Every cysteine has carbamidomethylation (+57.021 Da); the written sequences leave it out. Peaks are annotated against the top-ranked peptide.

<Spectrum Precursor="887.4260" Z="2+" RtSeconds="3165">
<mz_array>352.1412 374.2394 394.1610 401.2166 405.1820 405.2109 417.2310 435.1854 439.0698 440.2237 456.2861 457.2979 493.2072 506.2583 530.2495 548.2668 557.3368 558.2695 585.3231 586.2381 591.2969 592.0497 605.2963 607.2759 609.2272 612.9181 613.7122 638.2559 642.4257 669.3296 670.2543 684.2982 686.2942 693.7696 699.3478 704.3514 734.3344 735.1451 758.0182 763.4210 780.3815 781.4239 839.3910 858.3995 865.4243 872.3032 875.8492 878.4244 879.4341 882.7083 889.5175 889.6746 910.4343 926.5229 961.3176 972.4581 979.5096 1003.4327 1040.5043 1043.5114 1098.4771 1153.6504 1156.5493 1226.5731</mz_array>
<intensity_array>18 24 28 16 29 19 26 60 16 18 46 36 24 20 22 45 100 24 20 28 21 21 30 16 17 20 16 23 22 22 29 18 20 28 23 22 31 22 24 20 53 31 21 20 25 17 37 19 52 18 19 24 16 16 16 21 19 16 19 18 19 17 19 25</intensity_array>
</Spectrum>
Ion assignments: y4 (456.2861) | y5 +T (557.3368) | y7 +SH (781.4239) | y9 +CV (1040.5043) | y11 +AD (1226.5731) | y14 2+ +YGI (780.3815) | b4 (435.1854) | b5 +I (548.2668) | b7 +AD (734.3344) | y7-H2O (763.4210) | b5-H2O (530.2495) | p-H2O 2+ (878.4244) | int. YGIA (405.2109)
Best match: DVYGIADCVSHTPALR
Posterior probability: 0.75

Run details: Experimental condition: organism: Macaca fascicularis; material: sperm. Peptides were produced with trypsin as the protease. Note that the instrument was timsTOF Pro.